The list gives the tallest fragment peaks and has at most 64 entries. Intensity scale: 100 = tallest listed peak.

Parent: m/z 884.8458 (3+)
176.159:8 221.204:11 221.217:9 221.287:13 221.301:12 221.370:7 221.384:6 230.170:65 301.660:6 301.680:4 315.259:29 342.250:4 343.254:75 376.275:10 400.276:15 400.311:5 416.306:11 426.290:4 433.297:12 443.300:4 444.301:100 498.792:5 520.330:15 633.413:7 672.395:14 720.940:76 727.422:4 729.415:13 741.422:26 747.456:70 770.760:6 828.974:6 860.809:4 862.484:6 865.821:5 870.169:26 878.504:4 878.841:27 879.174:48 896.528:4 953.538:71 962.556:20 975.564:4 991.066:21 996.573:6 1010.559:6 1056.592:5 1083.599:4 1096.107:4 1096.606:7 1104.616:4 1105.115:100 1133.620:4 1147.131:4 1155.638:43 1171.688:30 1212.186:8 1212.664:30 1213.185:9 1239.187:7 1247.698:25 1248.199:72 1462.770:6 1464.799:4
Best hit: [TMT6plex]-LTPMGPGISELRPVLDNLSGK[TMT6plex]
Match probability: 0.99
Bonds covered: 16 of 20
From protein: OmpA-like domain-containing protein (DQK91_12675, A0A6P1ZG84)
Protein positions: 118-138
Observed mass: 2651.516 Da
Order not fixed by the main ion series: P6-I8, L11-R12, P13-V14
Peak labels:
  230.170 intact tag
  315.259 a1
  343.254 b1
  376.275 y1
  416.306 a2
  426.290 b2-H2O
  433.297 y2
  444.301 b2
  520.330 y3
  633.413 y4
  672.395 b4
  720.940 y11(2+)
  729.415 b5
  741.422 b12(2+)
  747.456 y5
  770.760 y20(3+)
  828.974 y13(2+)
  862.484 y6
  878.841 parent-H2O(3+)
  879.174 parent-NH3(3+)
  953.538 b16(2+)
  962.556 y16(2+)
  975.564 y7
  991.066 y17(2+)
  996.573 b8
  1010.559 b17(2+)
  1056.592 y18(2+)
  1083.599 b9
  1096.107 y19-H2O(2+)
  1096.606 y19-NH3(2+)
  1105.115 y19(2+)
  1147.131 y20-NH3(2+)
  1155.638 y20(2+)
  1171.688 y9
  1464.799 b12-NH3

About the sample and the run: The origin of the sample is Oceanidesulfovibrio marinus. Conditions of this sample: run type: fraction series; strain: CS1; material: cells. Peptides were produced with trypsin as the protease. The fragmentation method was HCD, and the measurements were made on Q Exactive Plus.